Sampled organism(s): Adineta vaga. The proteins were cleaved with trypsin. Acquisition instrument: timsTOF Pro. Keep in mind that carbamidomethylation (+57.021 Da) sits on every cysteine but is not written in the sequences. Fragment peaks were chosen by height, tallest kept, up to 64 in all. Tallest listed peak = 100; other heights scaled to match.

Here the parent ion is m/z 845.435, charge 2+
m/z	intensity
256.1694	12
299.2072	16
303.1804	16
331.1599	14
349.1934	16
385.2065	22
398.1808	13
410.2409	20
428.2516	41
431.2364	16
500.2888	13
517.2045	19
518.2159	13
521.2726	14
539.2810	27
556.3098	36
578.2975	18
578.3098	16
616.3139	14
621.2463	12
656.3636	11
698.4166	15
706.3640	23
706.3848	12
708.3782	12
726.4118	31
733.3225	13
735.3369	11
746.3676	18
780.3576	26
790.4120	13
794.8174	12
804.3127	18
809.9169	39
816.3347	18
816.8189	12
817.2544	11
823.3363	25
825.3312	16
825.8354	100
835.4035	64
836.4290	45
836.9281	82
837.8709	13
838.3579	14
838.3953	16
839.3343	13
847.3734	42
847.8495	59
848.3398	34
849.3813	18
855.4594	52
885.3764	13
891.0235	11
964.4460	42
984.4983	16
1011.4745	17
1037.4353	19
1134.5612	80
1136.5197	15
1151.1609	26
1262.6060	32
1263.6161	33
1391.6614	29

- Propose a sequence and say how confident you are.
  1. AKVEQGLEEQFQAGR | near certain, 99%

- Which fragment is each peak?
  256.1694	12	unknown
299.2072	16	b3
303.1804	16	y3
331.1599	14	unknown
349.1934	16	unknown
385.2065	22	unknown
398.1808	13	unknown
410.2409	20	b4-H2O
428.2516	41	b4
431.2364	16	y4
500.2888	13	unknown
517.2045	19	unknown
518.2159	13	unknown
521.2726	14	unknown
539.2810	27	b5-NH3
556.3098	36	b5
578.2975	18	unknown
578.3098	16	y5
616.3139	14	unknown
621.2463	12	unknown
656.3636	11	unknown
698.4166	15	a7
706.3640	23	y6
706.3848	12	unknown
708.3782	12	unknown
726.4118	31	b7
733.3225	13	unknown
735.3369	11	unknown
746.3676	18	unknown
780.3576	26	unknown
790.4120	13	unknown
794.8174	12	unknown
804.3127	18	unknown
809.9169	39	y14^2
816.3347	18	unknown
816.8189	12	unknown
817.2544	11	unknown
823.3363	25	unknown
825.3312	16	unknown
825.8354	100	unknown
835.4035	64	y7
836.4290	45	prec-H2O^2
836.9281	82	prec-NH3^2
837.8709	13	unknown
838.3579	14	unknown
838.3953	16	unknown
839.3343	13	unknown
847.3734	42	unknown
847.8495	59	unknown
848.3398	34	unknown
849.3813	18	unknown
855.4594	52	b8
885.3764	13	unknown
891.0235	11	unknown
964.4460	42	y8
984.4983	16	b9
1011.4745	17	unknown
1037.4353	19	unknown
1134.5612	80	y10
1136.5197	15	unknown
1151.1609	26	unknown
1262.6060	32	y11
1263.6161	33	y11 isotope
1391.6614	29	y12

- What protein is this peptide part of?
  40S ribosomal protein S8 (EDS130_LOCUS31768, A0A815FG25, Adineta ricciae), residues 156 to 170; it is shared, with other genes numbering 4.

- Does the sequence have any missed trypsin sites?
  After K2; 1 in total.

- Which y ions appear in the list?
  y3, y4, y5, y6, y7, y8, y10, y11, y12 and y14.

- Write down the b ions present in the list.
  b3, b4, b5, b7, b8 and b9.